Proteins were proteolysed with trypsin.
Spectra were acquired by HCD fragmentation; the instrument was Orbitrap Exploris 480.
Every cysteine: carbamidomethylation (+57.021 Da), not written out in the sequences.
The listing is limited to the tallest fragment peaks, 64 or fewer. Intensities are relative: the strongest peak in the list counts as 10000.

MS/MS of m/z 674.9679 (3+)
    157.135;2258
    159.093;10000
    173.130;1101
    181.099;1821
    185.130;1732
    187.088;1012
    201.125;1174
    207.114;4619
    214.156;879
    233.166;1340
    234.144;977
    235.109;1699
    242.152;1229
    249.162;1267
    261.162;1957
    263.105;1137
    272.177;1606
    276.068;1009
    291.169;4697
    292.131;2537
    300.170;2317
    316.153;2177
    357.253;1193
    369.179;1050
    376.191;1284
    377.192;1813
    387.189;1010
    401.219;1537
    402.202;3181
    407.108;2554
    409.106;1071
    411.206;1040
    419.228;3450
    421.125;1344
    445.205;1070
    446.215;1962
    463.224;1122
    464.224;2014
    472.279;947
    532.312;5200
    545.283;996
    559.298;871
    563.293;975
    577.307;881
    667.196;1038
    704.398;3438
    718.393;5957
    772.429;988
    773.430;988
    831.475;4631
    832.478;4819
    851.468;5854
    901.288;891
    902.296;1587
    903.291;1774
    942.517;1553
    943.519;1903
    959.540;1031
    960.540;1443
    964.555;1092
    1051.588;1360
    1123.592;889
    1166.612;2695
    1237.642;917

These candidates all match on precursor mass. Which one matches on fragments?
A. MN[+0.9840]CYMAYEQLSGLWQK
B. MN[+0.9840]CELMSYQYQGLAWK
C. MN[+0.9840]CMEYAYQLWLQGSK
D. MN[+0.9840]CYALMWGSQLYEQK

Selected: C, MN[+0.9840]CMEYAYQLWLQGSK.

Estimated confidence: confident
What each peak is:
* 159.093 = immonium W
* 234.144 = y2
* 291.169 = y3
* 401.219 = y4-H2O
* 402.202 = y4-NH3
* 407.108 = b3
* 419.228 = y4
* 421.125 = internal-CME
* 532.312 = y5
* 667.196 = b5
* 718.393 = y6
* 831.475 = y7
* 832.478 = y7+i
* 901.288 = b7
* 942.517 = y8-NH3
* 959.540 = y8